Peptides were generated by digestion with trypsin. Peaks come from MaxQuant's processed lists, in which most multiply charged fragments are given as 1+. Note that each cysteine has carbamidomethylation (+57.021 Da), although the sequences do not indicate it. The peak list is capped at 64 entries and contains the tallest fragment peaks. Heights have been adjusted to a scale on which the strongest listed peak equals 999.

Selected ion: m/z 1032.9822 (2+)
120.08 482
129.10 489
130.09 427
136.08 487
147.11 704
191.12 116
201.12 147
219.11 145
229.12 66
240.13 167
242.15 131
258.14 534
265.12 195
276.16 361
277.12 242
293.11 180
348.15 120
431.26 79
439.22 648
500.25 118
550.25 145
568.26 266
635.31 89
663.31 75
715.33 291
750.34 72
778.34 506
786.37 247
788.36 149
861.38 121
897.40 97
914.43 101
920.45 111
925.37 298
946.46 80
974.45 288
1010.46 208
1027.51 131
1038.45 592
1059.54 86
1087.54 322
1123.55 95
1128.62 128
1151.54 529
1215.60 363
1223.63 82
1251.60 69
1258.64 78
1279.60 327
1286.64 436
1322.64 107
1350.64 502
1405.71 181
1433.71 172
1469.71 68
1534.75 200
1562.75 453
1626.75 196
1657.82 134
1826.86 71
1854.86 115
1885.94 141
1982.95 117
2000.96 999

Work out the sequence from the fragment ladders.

The precursor sits at m/z 1032.9822 with charge 2+, so the neutral mass is 2063.950 Da.

In the y series, reading runs from the C-terminus and begins at water plus a proton (19.018):
y1 147.11: +128.09 = K
y2 276.16: +129.05 = E
y3 439.22: +163.06 = Y
y4 568.26: +129.04 = E
y5 715.33: +147.07 = F
y6 786.37: +71.04 = A
y7 914.43: +128.06 = Q
y8 1027.51: +113.08 = L/I
Last y ion to MH+: 1037.45 = a stretch that the mass alone does not identify

In the b series, reading runs from the N-terminus and begins at a proton (1.007):
b2 229.12: +228.11 = a gap that could be D + L/I, or E + V, or M + P
b4 500.25: +271.13 = a gap that could be D + R
b5 663.31: +163.06 = Y
b6 778.34: +115.03 = D
b7 925.37: +147.03 = M(+15.99)
b8 1038.45: +113.08 = L/I
b9 1151.54: +113.09 = L/I
b10 1279.60: +128.06 = Q
b11 1350.64: +71.04 = A
b13 1626.75: +276.11 = a gap that could be E + F
MH+ - H2O - last b ion: 420.20 = a stretch that the mass alone does not identify

What the steps support is <228.11><271.13>YDM[Oxidation]LLQAFEYEK; they leave the rest open. Leu and Ile weigh the same, so both are written L.

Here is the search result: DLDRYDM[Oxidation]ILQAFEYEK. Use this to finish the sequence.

The gap of 228.11 is DL, calculated 228.111.
The gap of 271.13 is DR, calculated 271.128.
Total: 2063.951 Da calculated, 2063.950 Da from the precursor.

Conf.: almost certain, 99%
Assigned peaks: 120.08 is immonium F | 129.10 is y1-H2O | 130.09 is y1-NH3 | 136.08 is immonium Y | 147.11 is y1 | 191.12 is int AF-CO | 201.12 is a2 | 219.11 is int AF | 229.12 is b2 | 242.15 is int LQ | 258.14 is y2-H2O | 265.12 is int EY-CO | 276.16 is y2 | 277.12 is int FE | 293.11 is int EY | 348.15 is int AFE | 439.22 is y3 | 500.25 is b4 | 550.25 is y4-H2O | 568.26 is y4 | 635.31 is y10-H2O²⁺ | 663.31 is b5 | 715.33 is y5 | 750.34 is a6 | 778.34 is b6 | 786.37 is y6 | 861.38 is b7-CH4SO | 897.40 is y7-NH3 | 914.43 is y7 | 925.37 is b7 | 974.45 is b8-CH4SO | 1010.46 is a8 | 1027.51 is y8 | 1038.45 is b8 | 1087.54 is b9-CH4SO | 1123.55 is a9 | 1151.54 is b9 | 1215.60 is b10-CH4SO | 1223.63 is y10-CH4SO | 1251.60 is a10 | 1279.60 is b10 | 1286.64 is b11-CH4SO | 1322.64 is a11 | 1350.64 is b11 | 1433.71 is b12-CH4SO | 1562.75 is b13-CH4SO | 1626.75 is b13 | 1657.82 is y13-CH4SO | 1854.86 is b15-CH4SO | 1885.94 is y15-CH4SO